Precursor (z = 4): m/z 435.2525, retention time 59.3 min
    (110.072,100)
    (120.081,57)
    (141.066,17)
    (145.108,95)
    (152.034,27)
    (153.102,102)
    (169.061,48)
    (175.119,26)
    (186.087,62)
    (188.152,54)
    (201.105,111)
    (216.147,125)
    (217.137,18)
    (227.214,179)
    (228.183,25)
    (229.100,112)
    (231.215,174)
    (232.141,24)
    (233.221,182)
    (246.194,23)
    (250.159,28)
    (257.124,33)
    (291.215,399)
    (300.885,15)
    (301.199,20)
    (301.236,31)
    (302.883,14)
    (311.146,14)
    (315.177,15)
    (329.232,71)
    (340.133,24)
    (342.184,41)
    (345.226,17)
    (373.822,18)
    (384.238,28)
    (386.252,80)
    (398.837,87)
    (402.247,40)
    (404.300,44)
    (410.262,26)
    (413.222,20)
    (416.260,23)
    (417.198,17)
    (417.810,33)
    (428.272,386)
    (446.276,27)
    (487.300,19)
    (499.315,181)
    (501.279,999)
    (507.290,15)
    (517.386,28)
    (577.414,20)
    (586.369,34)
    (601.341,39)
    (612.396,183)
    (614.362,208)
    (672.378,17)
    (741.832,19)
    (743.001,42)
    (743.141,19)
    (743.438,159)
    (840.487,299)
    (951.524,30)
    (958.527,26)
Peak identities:
* 291.215 = y(1)+ +K[+144.1021]
* 428.272 = y(2)+ +H
* 499.315 = y(3)+ +A
* 250.159 = y(3)++
* 612.396 = y(4)+ +L
* 743.438 = y(5)+ +M
* 840.487 = y(6)+ +P
* 216.147 = b(1)+ +[+144.1021]-A
* 329.232 = b(2)+ +I
* 386.252 = b(3)+ +G
* 501.279 = b(4)+ +D
* 614.362 = b(5)+ +I
* 410.262 = y(2)-H2O+
* 951.524 = y(7)-NH3+
* 188.152 = a(1)+
* 301.236 = a(2)+
* 586.369 = a(5)+
* 186.087 = int GQ
* 201.105 = int PM-CO
* 229.100 = int PM
* 342.184 = int PML
* 413.222 = int PMLA
* 110.072 = imm. H
* 145.108 = tag ion
Peptide: [+144.1021]-AIGDIVGQPMLAHK[+144.1021] (confident, 99%)
Chemical formula: C72[13C]6H132N20[15N]2O20S; Calculated monoisotopic mass: 1736.9851 Da; Bonds covered: 11 of 13; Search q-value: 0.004; Precursor neutral mass: 1736.981 Da; Cleavage: one end was not made by the enzyme; Order not fixed by the main ion series: V6-Q8

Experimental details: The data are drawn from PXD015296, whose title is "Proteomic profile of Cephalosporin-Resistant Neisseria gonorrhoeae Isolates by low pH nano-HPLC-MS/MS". The sample material stems from Neisseria gonorrhoeae. Experimental condition: material: cells; medium: GC agar; time: 20 h growth; extract: whole-cell lysate, tryptic peptides; itraq channels: reference strain ATCC 49226 (114) and three cephalosporin-resistant clinical isolates (115, 116, 117). Proteins were cut into peptides with trypsin. Instrument for these spectra: Q Exactive.